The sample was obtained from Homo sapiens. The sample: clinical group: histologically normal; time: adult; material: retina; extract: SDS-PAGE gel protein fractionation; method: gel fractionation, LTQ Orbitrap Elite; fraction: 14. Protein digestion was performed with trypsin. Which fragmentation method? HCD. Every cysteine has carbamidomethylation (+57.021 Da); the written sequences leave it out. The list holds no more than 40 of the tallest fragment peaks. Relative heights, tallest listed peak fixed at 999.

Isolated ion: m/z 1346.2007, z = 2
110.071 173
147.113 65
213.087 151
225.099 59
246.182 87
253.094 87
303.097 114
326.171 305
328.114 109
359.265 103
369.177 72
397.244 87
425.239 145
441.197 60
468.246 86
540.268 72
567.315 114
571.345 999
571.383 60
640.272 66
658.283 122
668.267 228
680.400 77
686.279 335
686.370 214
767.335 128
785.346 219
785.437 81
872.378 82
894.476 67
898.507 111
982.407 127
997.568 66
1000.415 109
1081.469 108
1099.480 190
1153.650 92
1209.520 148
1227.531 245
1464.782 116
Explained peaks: 147.113 = y_1 +K, 246.182 = y_2 +V, 359.265 = y_3 +L, 571.345 = y_5 +PD, 686.370 = y_6 +D, 785.437 = y_7 +V, 686.279 = b_5, 785.346 = b_6 +V, 872.378 = b_7 +S, 303.097 = b_2-H2O, 668.267 = b_5-H2O, 767.335 = b_6-H2O, 658.283 = a_5, 213.087 = DP internal, 225.099 = DH-CO internal, 253.094 = DH internal, 326.171 = PDL internal, 328.114 = DPD internal, 369.177 = PVDG internal, 425.239 = LVDP internal, 441.197 = DPDL internal, 468.246 = PVDGV internal, 567.315 = PVDGVV internal, 110.071 = Imm-H
Proposed sequence: [Acetyl]-DYIDHVSQVQPVDGVVLVDPDLVK [0.90]
Modified residues: acetylation on the N-terminus; Elemental formula: C121H191N29O40; Calculated mass: 2690.3803 Da; Mass error: +2.4 ppm; Neutral mass: 2690.387 Da; Order not fixed by the main ion series: D1-H5, Q8-L17, P20-D21